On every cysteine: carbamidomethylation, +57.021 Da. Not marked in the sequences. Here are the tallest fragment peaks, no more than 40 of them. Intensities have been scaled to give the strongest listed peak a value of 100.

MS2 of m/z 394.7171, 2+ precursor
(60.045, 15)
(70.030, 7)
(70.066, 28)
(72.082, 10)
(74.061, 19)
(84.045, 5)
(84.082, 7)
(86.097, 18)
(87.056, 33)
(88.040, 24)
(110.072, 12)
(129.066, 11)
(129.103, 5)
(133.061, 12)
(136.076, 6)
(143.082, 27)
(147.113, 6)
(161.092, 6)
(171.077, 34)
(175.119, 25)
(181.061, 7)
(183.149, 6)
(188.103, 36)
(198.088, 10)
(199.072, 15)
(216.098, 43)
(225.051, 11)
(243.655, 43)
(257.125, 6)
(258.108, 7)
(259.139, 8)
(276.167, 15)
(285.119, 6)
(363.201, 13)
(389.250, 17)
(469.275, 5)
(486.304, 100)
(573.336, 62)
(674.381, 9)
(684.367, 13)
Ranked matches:
1. NTSPLTR: 99%
Modified residues: none
Formula: C32H57N11O12
Calculated mass: 787.4188 Da
Precursor mass error: +1.1 ppm
Explained intensity: 68%
Cleavages seen: 6 of 6
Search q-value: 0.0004
Observed mass: 787.420 Da
Residues whose order the peaks leave open: none
Fragment ions:
(60.045, 15) "Imm-S"
(70.030, 7) "unassigned"
(70.066, 28) "Imm-P"
(72.082, 10) "unassigned"
(74.061, 19) "Imm-T"
(84.045, 5) "unassigned"
(84.082, 7) "unassigned"
(86.097, 18) "Imm-L/I"
(87.056, 33) "a1"
(88.040, 24) "unassigned"
(110.072, 12) "unassigned"
(129.066, 11) "unassigned"
(129.103, 5) "unassigned"
(133.061, 12) "unassigned"
(136.076, 6) "unassigned"
(143.082, 27) "unassigned"
(147.113, 6) "unassigned"
(161.092, 6) "unassigned"
(171.077, 34) "unassigned"
(175.119, 25) "y1"
(181.061, 7) "unassigned"
(183.149, 6) "unassigned"
(188.103, 36) "a2"
(198.088, 10) "b2-H2O"
(199.072, 15) "b2-NH3"
(216.098, 43) "b2"
(225.051, 11) "unassigned"
(243.655, 43) "y4(2+)"
(257.125, 6) "unassigned"
(258.108, 7) "unassigned"
(259.139, 8) "y2-NH3"
(276.167, 15) "y2"
(285.119, 6) "b3-H2O"
(363.201, 13) "unassigned"
(389.250, 17) "y3"
(469.275, 5) "y4-NH3"
(486.304, 100) "y4"
(573.336, 62) "y5"
(674.381, 9) "y6"
(684.367, 13) "unassigned"

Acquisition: The protein sample was treated with trypsin for digestion. These are HCD spectra.